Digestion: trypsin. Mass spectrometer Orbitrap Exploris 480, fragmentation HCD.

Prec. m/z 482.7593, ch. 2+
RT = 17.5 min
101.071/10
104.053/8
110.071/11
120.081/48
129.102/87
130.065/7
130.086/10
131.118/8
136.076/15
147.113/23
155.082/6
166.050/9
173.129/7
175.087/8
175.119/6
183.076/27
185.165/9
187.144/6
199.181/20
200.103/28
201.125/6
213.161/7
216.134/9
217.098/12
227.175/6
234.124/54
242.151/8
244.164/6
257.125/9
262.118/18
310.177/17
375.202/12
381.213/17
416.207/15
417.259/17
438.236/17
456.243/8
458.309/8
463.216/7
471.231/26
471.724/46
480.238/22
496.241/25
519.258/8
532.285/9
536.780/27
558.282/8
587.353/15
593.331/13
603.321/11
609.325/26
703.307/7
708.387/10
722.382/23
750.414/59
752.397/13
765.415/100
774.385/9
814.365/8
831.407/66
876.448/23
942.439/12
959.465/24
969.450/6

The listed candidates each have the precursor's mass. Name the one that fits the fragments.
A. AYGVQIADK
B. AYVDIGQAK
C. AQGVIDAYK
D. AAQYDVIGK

Choice C, AQGVIDAYK. The counts of b and y ions that match are 2 for A, 1 for B, 9 for C and 1 for D.

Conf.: 99%
Annotated peaks: immonium Q 101.071, y1-H2O 129.102, y1-NH3 130.086, immonium Y 136.076, y1 147.113, b2-NH3 183.076, b2 200.103, b3 257.125, y2 310.177, y3 381.213, y8-H2O 2+ 438.236, internal IDAY 463.216, y4 496.241, y5 609.325, y6 708.387, y7 765.415, y8-NH3 876.448